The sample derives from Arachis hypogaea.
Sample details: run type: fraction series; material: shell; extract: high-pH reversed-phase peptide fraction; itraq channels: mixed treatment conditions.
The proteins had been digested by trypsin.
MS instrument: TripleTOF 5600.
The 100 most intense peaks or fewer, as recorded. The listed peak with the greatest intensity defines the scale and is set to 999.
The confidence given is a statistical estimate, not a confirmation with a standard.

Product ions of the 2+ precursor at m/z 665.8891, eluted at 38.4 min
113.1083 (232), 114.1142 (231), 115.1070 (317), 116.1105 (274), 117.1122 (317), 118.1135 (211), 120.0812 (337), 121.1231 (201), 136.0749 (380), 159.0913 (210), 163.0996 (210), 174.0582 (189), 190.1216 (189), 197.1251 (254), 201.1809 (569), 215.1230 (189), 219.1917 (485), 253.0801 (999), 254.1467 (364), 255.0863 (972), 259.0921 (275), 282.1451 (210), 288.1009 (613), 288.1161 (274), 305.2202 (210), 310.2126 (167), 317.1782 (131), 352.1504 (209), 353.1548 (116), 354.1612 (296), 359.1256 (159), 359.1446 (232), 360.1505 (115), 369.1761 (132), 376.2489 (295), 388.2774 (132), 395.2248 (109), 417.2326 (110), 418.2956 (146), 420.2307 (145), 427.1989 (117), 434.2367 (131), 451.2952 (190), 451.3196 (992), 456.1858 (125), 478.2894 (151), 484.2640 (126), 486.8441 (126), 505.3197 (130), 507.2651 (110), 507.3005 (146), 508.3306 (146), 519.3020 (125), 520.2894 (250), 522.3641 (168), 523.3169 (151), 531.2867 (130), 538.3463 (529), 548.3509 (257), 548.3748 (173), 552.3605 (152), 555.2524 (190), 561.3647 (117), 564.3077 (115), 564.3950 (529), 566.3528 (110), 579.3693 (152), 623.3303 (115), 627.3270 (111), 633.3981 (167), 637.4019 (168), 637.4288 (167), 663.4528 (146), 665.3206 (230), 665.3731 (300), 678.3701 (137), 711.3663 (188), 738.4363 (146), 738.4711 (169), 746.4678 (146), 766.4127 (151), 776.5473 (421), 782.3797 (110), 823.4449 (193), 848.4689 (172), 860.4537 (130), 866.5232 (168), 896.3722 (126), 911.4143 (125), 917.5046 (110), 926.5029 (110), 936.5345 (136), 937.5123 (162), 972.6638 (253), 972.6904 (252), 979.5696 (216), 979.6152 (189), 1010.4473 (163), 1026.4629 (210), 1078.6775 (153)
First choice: [+42.0106]-MNAPVLVLK[+304.2054] - 0.99
Mods: acetylation on the N-terminus and an iTRAQ 8-plex tag on K9; Molecular formula: C54[13C]7H107N14[15N]O15S; Calculated monoisotopic mass: 1329.7997 Da; Precursor error: -27.1 ppm; Matched intensity: 25%; Backbone bonds with an ion: 7 of 8; Residues the ladder does not order: L6-V7
Fragment matches:
y1: 451.3196
y2: 564.3950
y4: 776.5473
y6: 972.6638
y6^2+: 486.8441
y7^2+: 522.3641
y8^2+: 579.3693
b1: 174.0582
b2: 288.1009
b3: 359.1446
b4: 456.1858
b5: 555.2524
reporter ion: 113.1083
reporter ion: 114.1142
reporter ion: 115.1070
reporter ion: 116.1105
reporter ion: 117.1122
reporter ion: 118.1135
b3 isotope: 360.1505